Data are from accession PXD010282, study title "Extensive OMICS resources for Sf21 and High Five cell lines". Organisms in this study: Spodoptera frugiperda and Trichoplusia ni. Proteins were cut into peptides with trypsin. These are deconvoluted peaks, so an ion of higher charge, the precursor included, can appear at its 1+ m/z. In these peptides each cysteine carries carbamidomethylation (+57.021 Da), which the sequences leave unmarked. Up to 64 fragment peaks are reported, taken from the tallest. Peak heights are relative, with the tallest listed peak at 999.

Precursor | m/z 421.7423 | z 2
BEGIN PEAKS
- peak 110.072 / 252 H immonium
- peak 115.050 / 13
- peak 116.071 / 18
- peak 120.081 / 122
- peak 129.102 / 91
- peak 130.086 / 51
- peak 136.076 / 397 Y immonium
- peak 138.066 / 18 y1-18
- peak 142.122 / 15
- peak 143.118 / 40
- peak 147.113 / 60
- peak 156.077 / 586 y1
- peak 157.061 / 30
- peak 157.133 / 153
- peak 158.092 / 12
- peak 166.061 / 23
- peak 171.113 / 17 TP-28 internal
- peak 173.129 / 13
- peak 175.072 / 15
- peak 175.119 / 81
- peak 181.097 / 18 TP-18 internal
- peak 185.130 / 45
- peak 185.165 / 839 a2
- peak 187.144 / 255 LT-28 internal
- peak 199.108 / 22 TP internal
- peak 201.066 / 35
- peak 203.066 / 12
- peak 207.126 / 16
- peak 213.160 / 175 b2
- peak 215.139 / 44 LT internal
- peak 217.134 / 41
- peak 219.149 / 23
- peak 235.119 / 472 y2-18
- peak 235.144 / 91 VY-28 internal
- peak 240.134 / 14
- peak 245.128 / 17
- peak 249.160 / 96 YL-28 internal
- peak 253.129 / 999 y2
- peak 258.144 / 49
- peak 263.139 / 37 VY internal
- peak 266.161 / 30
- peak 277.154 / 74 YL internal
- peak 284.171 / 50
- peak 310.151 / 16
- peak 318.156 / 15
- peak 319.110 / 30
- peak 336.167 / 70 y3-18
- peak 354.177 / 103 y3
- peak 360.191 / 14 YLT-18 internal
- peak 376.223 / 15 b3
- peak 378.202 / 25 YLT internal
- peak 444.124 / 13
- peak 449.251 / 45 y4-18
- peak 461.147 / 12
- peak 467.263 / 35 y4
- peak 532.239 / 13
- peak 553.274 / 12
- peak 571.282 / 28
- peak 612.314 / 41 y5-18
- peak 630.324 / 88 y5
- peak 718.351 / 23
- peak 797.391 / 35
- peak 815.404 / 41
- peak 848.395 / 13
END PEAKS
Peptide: LVYLTPH 0.95
Modified residues: none; Theoretical neutral mass: 841.4698 Da; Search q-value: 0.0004; Specificity: one end was not made by the enzyme